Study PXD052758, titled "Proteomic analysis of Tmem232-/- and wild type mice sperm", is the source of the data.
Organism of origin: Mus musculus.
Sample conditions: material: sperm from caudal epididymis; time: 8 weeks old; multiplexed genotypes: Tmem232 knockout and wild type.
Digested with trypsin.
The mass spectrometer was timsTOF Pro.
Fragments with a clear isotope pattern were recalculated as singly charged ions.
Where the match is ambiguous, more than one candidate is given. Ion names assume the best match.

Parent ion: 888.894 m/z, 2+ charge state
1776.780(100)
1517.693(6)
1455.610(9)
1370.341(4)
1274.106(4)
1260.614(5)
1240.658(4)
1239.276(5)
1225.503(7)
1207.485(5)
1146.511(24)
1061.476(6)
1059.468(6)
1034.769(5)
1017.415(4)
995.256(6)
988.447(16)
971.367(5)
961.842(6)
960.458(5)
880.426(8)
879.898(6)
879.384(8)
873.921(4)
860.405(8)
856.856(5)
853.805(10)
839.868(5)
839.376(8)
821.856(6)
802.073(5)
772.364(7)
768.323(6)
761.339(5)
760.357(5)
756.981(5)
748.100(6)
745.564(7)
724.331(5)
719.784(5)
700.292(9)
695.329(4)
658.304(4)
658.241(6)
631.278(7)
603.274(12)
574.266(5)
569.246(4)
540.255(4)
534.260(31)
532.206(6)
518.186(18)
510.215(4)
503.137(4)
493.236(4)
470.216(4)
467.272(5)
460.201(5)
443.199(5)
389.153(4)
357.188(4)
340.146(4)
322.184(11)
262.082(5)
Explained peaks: 1776.78 = precursor | 534.26 = y4 | 1146.51 = y10 | 518.19 = b4 | 988.45 = y8 | 603.27 = a5 | 322.18 = y2 | 1455.61 = b13 | 700.29 = b6-H2O | 839.38 = y14^2 | 1225.50 = b11-H2O | 772.36 = y6 | 631.28 = b5 | 1517.69 = y13 | 532.21 = int. C[Carbamidomethyl]EEL | 1059.47 = y9 | 879.90 = precursor-H2O^2 | 389.15 = b3
First choice: VC[Carbamidomethyl]EELSAESTHPDFR
ID confidence: 0.99
Lower-ranked matches: none found
Modified residues: carbamidomethylation on C2; Molecular formula: C74H113N21O28S; Monoisotopic mass: 1775.7785 Da; Explained intensity: 55%; Cleavages seen: 10 of 14; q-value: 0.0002; Residues whose order the peaks leave open: E8-S9, T10-H11, P12-D13, F14-R15